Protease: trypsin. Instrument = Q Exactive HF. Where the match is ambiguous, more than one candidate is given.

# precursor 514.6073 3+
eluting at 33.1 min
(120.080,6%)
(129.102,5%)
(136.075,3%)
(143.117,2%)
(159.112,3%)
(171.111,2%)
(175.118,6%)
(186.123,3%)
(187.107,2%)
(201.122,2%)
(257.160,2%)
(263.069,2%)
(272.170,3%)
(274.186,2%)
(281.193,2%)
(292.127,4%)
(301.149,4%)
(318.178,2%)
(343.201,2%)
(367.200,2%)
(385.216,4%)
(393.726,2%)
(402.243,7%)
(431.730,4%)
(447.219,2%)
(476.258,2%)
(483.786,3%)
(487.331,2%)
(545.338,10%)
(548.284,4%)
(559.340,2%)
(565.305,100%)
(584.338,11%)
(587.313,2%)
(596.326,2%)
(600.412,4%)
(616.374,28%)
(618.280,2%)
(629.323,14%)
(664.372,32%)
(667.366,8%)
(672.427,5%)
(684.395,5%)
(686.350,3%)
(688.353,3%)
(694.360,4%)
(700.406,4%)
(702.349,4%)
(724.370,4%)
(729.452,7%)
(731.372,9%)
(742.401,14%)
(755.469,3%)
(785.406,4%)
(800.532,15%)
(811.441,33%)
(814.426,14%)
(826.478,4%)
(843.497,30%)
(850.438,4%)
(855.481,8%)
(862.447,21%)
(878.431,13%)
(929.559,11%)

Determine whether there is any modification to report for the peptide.
Yes (oxidation on M7).

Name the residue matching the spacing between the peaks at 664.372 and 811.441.
With a residue mass of 147.068, phenylalanine (F) matches the gap of 147.069.

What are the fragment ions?
175.118 → y1
274.186 → y2
402.243 → y3
565.305 → y4
664.372 → y5
811.441 → y6
186.123 → b2
584.338 → b6
731.372 → b7
878.431 → b8
257.160 → y2-NH3
385.216 → y3-NH3
548.284 → y4-NH3
281.193 → b3-H2O
850.438 → a8
143.117 → int(LG-CO)
171.111 → int(LG)
263.069 → int(DM(ox))
292.127 → int(YQ)
120.080 → imm(F)
136.075 → imm(Y)

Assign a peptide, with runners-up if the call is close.
  GKLGLDM(ox)FVYQVR | 99%
Probable second peptide in the scan: SVNLASLVAR [z=2] - b2 187.107, b3 301.149, y5 545.338, y6 616.374, y8 843.497